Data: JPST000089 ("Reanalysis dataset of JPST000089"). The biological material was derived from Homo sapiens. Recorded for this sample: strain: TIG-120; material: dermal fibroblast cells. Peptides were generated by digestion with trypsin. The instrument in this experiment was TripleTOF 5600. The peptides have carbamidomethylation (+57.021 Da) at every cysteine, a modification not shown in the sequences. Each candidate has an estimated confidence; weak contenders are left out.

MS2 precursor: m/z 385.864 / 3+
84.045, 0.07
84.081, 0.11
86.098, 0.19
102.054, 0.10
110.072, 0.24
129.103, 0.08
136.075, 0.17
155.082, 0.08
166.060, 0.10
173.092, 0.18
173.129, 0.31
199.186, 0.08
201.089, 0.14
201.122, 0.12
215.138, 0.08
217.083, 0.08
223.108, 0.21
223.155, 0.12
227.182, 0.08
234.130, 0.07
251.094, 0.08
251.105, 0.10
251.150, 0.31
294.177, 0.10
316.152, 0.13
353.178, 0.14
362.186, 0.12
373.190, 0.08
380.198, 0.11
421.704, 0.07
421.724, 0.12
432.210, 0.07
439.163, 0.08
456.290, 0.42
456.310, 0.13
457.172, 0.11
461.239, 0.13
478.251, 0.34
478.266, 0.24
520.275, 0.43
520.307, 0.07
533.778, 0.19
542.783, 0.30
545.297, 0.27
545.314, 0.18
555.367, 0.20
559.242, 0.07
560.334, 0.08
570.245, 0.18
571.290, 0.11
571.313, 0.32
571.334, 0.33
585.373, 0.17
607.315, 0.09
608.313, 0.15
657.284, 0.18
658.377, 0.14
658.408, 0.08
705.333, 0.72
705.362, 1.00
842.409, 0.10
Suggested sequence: AEIHPFQGEK
Certainty: 99%
Modifications: none; Formula: C52H78N14O16; Calculated mass: 1154.5720 Da; Explained intensity: 37%; Backbone bonds with an ion: 6 of 9; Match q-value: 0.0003; Protein: Protein MGARP (MGARP, Q8TDB4); Precursor neutral mass: 1154.570 Da; Stretches of unproven order: Q7-K10
Explained peaks: 84.045 = imm E-H2O | 84.081 = imm K-NH3 | 86.098 = imm L/I | 102.054 = imm E | 110.072 = imm H | 129.103 = y1-H2O | 173.092 = a2 | 201.089 = b2 | 316.152 = y3-NH3 | 353.178 = y6^2+ | 362.186 = y9^3+ | 373.190 = int. PFQ | 380.198 = precursor-NH3^3+ | 421.704 = y7^2+ | 432.210 = b8-NH3^2+ | 461.239 = y4 | 478.251 = y8^2+ | 533.778 = y9-H2O^2+ | 542.783 = y9^2+ | 608.313 = y5 | 705.362 = y6 | 842.409 = y7